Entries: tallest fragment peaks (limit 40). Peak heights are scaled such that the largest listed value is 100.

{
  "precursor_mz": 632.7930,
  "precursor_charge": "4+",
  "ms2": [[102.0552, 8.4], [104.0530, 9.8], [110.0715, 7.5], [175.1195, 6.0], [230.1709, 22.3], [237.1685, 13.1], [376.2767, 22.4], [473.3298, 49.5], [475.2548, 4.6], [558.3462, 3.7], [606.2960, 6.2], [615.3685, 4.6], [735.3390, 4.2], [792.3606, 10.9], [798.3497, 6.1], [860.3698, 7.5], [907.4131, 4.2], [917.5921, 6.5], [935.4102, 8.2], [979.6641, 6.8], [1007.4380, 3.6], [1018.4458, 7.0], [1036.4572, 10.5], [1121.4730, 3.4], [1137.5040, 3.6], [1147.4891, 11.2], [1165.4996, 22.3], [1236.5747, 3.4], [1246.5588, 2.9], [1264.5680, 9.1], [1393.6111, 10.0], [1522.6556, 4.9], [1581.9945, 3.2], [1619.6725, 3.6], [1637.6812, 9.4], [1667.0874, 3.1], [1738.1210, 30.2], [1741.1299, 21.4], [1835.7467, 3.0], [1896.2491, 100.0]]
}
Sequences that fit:
* [+229.1629]-C[+57.0215]TFC[+57.0215]HTEVEEDESAMPK[+229.1629] - very high, 99%
Modifications: a TMT 6/10/11-plex tag on the N-terminus, carbamidomethylation on C1, carbamidomethylation on C4 and a TMT 6/10/11-plex tag on K17
Calculated monoisotopic mass: 2527.1435 Da
Mass error: -0.2 ppm
Protein match: General transcription factor IIE subunit 1 (GTF2E1, P29083)
Protein positions: 154-170
Residues the ladder does not order: C1-C4, E12-M15
Assigned peaks: {"y1": 376.2767, "y2": 473.3298, "y2^2": 237.1685, "b4": 798.3497, "b5": 935.4102, "b6": 1036.4572, "b7": 1165.4996, "b8": 1264.5680, "b9": 1393.6111, "b10": 1522.6556, "b11": 1637.6812, "b6-H2O": 1018.4458, "b7-H2O": 1147.4891, "b8-H2O": 1246.5588, "b11-H2O": 1619.6725, "b13-H2O": 1835.7467, "a5": 907.4131, "a7": 1137.5040, "a8": 1236.5747, "immonium E": 102.0552, "immonium M": 104.0530, "immonium H": 110.0715, "whole tag": 230.1709}

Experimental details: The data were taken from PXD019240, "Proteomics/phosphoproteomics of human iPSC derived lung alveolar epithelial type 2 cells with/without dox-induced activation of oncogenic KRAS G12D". The sample comes from Homo sapiens. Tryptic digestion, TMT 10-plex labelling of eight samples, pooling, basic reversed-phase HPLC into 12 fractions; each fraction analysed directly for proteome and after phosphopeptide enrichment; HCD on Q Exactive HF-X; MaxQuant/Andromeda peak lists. The protease used was trypsin. Run on Q Exactive HF-X. Fragment peaks have been charge-reduced to 1+ wherever their charge could be determined.